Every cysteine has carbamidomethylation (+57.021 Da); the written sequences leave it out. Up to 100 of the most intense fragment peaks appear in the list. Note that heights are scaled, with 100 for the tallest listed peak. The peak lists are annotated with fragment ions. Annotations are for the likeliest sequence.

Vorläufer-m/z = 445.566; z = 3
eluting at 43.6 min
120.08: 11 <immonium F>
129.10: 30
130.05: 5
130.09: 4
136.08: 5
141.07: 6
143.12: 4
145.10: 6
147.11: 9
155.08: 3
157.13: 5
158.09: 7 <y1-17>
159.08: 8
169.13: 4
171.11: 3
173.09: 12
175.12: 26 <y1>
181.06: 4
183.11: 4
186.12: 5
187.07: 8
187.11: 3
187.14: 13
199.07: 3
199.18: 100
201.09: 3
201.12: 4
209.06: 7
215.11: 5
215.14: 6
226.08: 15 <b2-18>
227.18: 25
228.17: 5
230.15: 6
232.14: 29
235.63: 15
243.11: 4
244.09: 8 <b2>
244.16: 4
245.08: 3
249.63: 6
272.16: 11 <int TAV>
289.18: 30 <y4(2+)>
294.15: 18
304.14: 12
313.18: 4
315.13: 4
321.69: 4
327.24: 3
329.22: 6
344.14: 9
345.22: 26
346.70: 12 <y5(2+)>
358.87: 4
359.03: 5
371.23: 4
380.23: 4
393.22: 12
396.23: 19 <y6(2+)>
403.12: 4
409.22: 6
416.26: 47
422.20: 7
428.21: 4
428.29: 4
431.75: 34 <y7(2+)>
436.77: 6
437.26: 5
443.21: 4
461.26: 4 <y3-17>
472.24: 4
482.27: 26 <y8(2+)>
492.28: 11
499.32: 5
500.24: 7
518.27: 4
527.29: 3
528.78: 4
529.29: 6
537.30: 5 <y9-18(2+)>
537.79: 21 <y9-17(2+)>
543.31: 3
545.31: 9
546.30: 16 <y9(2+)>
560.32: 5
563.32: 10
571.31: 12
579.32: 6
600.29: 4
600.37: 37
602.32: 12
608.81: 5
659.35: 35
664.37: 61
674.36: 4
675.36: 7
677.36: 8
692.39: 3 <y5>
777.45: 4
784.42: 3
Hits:
  ENQTAVDVFRR: 99%
Modifications: none | Molecular formula: C56H91N19O19 | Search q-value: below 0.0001 | Precursor neutral mass: 1333.676 Da

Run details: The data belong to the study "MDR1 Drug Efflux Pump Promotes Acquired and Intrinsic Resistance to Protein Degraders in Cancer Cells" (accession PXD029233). The sample derives from Homo sapiens. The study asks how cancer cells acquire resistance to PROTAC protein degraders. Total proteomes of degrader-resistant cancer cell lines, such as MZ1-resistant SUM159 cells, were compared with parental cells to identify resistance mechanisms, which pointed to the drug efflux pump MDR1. Conditions of this sample: strain: SUM159; material: cancer cells; resistance: MZ1-resistant; extract: total proteome. The peptides result from digestion with trypsin. Fragmentation used: HCD.